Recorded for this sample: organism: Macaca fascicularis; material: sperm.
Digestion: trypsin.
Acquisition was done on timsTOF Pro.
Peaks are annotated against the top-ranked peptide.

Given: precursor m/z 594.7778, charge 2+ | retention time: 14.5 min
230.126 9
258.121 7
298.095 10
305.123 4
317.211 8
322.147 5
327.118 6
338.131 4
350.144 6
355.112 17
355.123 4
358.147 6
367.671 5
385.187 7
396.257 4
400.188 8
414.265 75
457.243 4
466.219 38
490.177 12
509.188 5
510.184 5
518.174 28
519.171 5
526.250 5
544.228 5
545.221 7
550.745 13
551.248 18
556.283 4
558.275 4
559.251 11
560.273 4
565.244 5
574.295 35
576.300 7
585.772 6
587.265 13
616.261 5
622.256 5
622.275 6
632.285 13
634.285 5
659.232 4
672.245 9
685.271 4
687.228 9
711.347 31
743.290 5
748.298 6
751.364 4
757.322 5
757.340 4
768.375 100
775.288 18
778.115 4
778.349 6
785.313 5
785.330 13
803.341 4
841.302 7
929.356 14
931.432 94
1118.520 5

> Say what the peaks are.
m/z 230.126: a2
m/z 258.121: b2
m/z 298.095: int HC(cam)
m/z 317.211: y3
m/z 350.144: int WY
m/z 355.112: int GHC(cam)
m/z 358.147: int YGH
m/z 396.257: y4-H2O
m/z 414.265: y4
m/z 466.219: y8 2+
m/z 518.174: int YGHC(cam)
m/z 550.745: y9-NH3 2+
m/z 551.248: y9-NH3 2+ 13C
m/z 559.251: y9 2+
m/z 574.295: y5
m/z 585.772: precursor-H2O 2+
m/z 711.347: y6
m/z 768.375: y7
m/z 775.288: b6
m/z 929.356: b8
m/z 931.432: y8

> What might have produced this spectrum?
AWYGHC(cam)PGLK
Chance of being right: 99%

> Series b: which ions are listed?
b2, b6 and b8.

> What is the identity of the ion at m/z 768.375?
The annotation at m/z 768.375 is y7, which stands for the last 7 residues (GHCPGLK), charge 1+.

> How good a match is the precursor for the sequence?
The theoretical m/z is 594.7846, which gives an error of -11.4 ppm.

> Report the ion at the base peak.
Assignment for m/z 768.375: y7, i.e. the last 7 residues (GHCPGLK), charge 1+.